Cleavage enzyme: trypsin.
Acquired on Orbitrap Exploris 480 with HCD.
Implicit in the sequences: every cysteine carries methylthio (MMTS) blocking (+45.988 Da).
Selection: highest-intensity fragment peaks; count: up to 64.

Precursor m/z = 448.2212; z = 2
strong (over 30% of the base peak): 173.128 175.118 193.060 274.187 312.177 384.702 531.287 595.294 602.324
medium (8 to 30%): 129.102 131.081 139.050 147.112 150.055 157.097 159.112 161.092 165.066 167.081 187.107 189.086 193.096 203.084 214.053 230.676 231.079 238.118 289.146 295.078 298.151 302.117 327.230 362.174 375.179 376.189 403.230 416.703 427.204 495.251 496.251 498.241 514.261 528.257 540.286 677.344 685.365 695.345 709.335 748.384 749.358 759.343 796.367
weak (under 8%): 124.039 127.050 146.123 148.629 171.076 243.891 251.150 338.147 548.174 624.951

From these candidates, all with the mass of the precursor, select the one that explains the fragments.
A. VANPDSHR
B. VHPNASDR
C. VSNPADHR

C, peptide VSNPADHR.

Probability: 0.99
Fragment matches: 159.11 is a_2, 175.12 is y_1, 187.11 is b_2, 289.15 is y_5-H2O²⁺, 298.15 is y_5²⁺, 312.18 is y_2, 427.20 is y_3, 498.24 is y_4, 595.29 is y_5, 709.34 is y_6, 796.37 is y_7